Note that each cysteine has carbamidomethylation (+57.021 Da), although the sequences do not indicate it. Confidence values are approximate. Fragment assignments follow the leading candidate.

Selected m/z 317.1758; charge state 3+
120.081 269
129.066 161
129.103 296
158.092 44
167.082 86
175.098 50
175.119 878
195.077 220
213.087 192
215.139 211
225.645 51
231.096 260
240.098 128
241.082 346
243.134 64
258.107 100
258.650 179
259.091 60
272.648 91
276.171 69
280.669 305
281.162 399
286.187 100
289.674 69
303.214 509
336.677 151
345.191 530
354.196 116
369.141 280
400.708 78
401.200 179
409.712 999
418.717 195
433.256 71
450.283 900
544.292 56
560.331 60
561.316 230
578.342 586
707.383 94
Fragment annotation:
y1 +R: 175.119
y2 +K: 303.214
y3 +F: 450.283
y3(2+): 225.645
y4 +Q: 578.342
y4(2+): 289.674
y5 +E: 707.383
y5(2+): 354.196
y6(2+) +E: 418.717
b2 +LE: 243.134
y1-17: 158.092
y2-17: 286.187
y3-17: 433.256
y4-18: 560.331
y4-17: 561.316
y4-17(2+): 281.162
y5-18(2+): 345.191
y6-18(2+): 409.712
a2: 215.139
int. EE-28: 231.096
int. EQ-18: 240.098
int. EE-18: 241.082
int. EQ: 258.107
int. EE: 259.091
int. FK: 276.171
Imm-F: 120.081
Leading candidate: LEEQFKR
Chance of being right: 0.99
Molecular formula: C42H68N12O13 | Theoretical neutral mass: 948.5029 Da | Precursor mass error: +2.8 ppm | Share of listed intensity explained: 76% | From protein: Nonsense-mediated mRNA decay factor SMG7 (Smg7, Q5RJH6) | Taxon: Mus musculus | Measured neutral mass: 948.506 Da | Stretches of unproven order: none

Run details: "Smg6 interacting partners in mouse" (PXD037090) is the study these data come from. Origin (species): Mus musculus. Sample conditions: material: testis lysate; treatment: immunoprecipitation with anti-SMG7. The digesting enzyme was trypsin. Measured on LTQ Orbitrap Elite (HCD).